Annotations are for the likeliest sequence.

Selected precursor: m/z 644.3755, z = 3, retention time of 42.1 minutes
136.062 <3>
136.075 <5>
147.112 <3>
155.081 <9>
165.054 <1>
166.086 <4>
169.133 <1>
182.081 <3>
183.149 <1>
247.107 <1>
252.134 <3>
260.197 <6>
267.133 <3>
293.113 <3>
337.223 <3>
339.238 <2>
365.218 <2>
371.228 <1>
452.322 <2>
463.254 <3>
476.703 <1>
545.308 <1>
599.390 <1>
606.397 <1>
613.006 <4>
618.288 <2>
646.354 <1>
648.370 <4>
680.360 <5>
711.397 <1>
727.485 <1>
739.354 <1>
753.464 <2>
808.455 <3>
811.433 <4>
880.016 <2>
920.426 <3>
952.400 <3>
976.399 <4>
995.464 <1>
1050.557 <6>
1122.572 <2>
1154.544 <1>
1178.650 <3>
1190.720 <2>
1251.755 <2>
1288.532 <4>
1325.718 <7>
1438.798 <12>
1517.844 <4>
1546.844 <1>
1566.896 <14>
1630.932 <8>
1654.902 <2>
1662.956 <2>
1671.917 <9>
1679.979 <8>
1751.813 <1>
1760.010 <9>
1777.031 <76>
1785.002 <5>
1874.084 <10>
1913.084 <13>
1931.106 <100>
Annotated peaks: 147.112 y1+; 260.197 y2+; 680.360 y5+; 808.455 y6+; 1050.557 y8+; 1178.650 y9+; 1325.718 y10+; 1438.798 y11+; 1566.896 y12+; 1679.979 y13+; 1777.031 y14+; 1874.084 y15+; 155.081 b2+; 252.134 b3+; 365.218 b4+; 606.397 b6+; 753.464 b7+; 1251.755 b11+; 1671.917 b14+; 1785.002 b15+; 371.228 y3-H2O+; 711.397 y11-NH3++; 1662.956 y13-NH3+; 1760.010 y14-NH3+; 880.016 y14-H2O++; 1654.902 b14-NH3+; 337.223 a4+; 1931.106 precursor+; 339.238 internal-PLK; 452.322 internal-PLKL; 599.390 internal-PLKLF; 727.485 internal-PLKLFK; 136.075 imm(Y)
Potential peptides:
* GPPLKLFKNQKYQELK	confident, 99%
Mods: none | Calculated monoisotopic mass: 1930.1040 Da | Mass error: +0.3 ppm | Bond coverage: 12 of 15 | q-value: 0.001 | Protein match: Calpain-6 (CAPN6, Q9Y6Q1) | Position in protein: 2-17 | Precursor neutral mass: 1930.105 Da | Order not fixed by the main ion series: N9-Q10, Y12-E14

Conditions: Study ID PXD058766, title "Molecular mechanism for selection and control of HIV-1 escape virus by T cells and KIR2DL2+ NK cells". Species listed for the study: Homo sapiens and Human immunodeficiency virus 1. Sample conditions: strain: CD4.221-C*12:02; material: B lymphoblastoid cells; treatment: HIV-1 NL4-3 infection; genotype: virus wild type; time: 3 days post infection; extract: HLA class I peptides (W6/32 immunoprecipitation); fraction: odd fraction pool. Enzyme field: none; sample not digested. Instrument = Q Exactive HF.